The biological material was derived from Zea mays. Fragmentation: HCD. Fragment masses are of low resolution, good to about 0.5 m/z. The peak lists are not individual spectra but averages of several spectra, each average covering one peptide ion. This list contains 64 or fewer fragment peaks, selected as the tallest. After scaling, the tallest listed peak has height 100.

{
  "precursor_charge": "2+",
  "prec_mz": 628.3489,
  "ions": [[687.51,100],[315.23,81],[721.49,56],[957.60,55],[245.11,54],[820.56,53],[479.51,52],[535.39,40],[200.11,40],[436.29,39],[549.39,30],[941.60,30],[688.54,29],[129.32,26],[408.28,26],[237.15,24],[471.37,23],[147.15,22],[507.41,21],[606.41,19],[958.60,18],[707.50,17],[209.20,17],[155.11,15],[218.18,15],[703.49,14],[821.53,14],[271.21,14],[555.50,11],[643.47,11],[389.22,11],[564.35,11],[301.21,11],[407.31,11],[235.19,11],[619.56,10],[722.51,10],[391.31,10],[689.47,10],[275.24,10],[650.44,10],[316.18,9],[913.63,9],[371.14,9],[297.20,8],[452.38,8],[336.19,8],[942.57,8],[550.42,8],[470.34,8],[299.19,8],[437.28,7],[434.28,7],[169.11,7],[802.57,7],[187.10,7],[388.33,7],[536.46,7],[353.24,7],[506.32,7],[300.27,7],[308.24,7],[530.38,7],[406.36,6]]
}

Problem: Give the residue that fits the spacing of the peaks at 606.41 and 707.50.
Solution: The spacing comes out at 101.09. That corresponds to threonine (T), residue mass 101.05.

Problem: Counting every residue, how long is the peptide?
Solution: Peptide length = 13 residues.

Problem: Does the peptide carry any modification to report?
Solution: No modification to report.

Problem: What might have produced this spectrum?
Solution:
* GAAVHVATPHPAK - 0.99

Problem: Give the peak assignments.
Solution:
147.15 y1
200.11 b3
218.18 y2
271.21 a4
297.20 y3-H2O
299.19 b4
315.23 y3
408.28 a5
434.28 y4-H2O
436.29 b5
437.28 b5 isotope
452.38 y4
470.34 y9-H2O(2+)
479.51 y9(2+)
507.41 a6
535.39 b6
536.46 b6 isotope
549.39 y5
550.42 y5 isotope
555.50 b12(2+) or y11-H2O(2+)
564.35 y11(2+)
606.41 b7
619.56 prec-H2O(2+)
650.44 y6
703.49 y7-H2O
707.50 b8
721.49 y7
722.51 y7 isotope
802.57 y8-H2O
820.56 y8
821.53 y8 isotope
941.60 b10
942.57 b10 isotope
957.60 y9
958.60 y9 isotope

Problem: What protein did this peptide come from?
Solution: Histone deacetylase HDT1 (HDT1, O24591), residues 240 to 252; it is shared, with other genes numbering 1.

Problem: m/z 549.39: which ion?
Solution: m/z 549.39 = y5; the last 5 residues (PHPAK), charge 1+.

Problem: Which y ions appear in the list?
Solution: y1, y2, y3, y4, y5, y6, y7, y8, y9 and y11.

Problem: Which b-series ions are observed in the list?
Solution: b3, b4, b5, b6, b7, b8 and b10.